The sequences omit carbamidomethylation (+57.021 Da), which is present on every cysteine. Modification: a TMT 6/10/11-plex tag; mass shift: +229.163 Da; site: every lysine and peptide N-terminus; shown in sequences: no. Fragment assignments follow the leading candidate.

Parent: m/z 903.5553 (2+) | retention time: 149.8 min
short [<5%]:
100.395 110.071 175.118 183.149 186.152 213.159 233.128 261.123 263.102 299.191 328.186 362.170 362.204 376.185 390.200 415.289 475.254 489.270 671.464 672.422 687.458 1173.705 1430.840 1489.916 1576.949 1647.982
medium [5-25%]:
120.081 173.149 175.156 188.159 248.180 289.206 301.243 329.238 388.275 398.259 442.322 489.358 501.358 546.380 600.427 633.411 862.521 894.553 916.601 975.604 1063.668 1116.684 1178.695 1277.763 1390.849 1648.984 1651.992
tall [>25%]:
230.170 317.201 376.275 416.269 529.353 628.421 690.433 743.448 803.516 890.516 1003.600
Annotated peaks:
376.275  y1+ +K
489.358  y2+ +L
546.380  y3+ +G
633.411  y4+ +S
690.433  y5+ +G
803.516  y6+ +I
916.601  y7+ +L
1063.668  y8+ +F
1178.695  y9+ +D
1277.763  y10+ +V
1390.849  y11+ +L
1489.916  y12+ +V
317.201  b1+ +S
416.269  b2+ +V
529.353  b3+ +L
628.421  b4+ +V
743.448  b5+ +D
890.516  b6+ +F
1003.600  b7+ +L
1116.684  b8+ +I
1173.705  b9+ +G
1430.840  b12+ +SGL
672.422  y5-H2O+
398.259  b2-H2O+
289.206  a1+
388.275  a2+
501.358  a3+
600.427  a4+
862.521  a6+
975.604  a7+
894.553  precursor-H2O++
213.159  int(VL)
263.102  int(DF)
328.186  int(LVD)
362.170  int(VDF)
376.185  int(DFL)
475.254  int(LVDF)
489.270  int(DFLI)
120.081  F immonium
230.170  intact tag
Proposed sequence: SVLVDFLIGSGLK - high
Mods: only the fixed ones
Matched intensity: 88%
Backbone bonds with an ion: 12 of 12
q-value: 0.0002
Source protein: Inositol-3-phosphate synthase 1 (Isyna1, Q9JHU9)
Species: Mus musculus
Stretches of unproven order: none

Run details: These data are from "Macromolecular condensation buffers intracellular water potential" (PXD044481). The sample was sourced from Mus musculus. Sample conditions: material: primary lung fibroblasts; tmt channels: control, hypoosmotic, hyperosmotic, low temperature, high temperature (duplicates) mixed in one run. Protease used: trypsin. Instrument: Q Exactive, HCD.